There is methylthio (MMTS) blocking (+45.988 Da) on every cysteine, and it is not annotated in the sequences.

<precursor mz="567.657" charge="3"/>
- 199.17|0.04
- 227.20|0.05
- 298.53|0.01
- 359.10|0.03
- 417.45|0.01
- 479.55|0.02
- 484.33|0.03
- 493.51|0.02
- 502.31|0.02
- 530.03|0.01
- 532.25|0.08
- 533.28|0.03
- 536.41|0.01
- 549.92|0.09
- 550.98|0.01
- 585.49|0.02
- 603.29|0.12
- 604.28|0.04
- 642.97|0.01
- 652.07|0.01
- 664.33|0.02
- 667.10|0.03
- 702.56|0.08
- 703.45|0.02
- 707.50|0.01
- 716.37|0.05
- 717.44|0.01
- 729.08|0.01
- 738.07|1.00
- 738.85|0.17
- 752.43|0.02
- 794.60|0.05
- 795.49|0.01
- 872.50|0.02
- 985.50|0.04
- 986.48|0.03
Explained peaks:
532.25 → y4
603.29 → y5
716.37 → y6
667.10 → y11^2+
702.56 → y12^2+
738.07 → y13^2+
794.60 → y14^2+
227.20 → b2
872.50 → b8
985.50 → b9
493.51 → b9^2+
549.92 → b10^2+
585.49 → b11^2+
199.17 → a2
533.28 → y4 13C
604.28 → y5 13C
717.44 → y6 13C
986.48 → b9 13C
Putative IDs:
* ILAADKPYILADELR - very high, 99%
Formula: C78H129N19O23 | Calculated monoisotopic mass: 1699.9509 Da | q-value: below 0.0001 | Taxon: Bemisia tabaci | Observed mass: 1699.949 Da | Residues the ladder does not order: D5-Y8, D12-R15

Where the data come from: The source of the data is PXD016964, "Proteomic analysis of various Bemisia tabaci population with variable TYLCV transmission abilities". Organism of origin: Bemisia tabaci. Experimental condition: material: whole adult insects; medium: cotton seedlings. The digest was prepared with trypsin. Instrument | LTQ Orbitrap Velos. Fragment masses are of low resolution, good to about 0.5 m/z.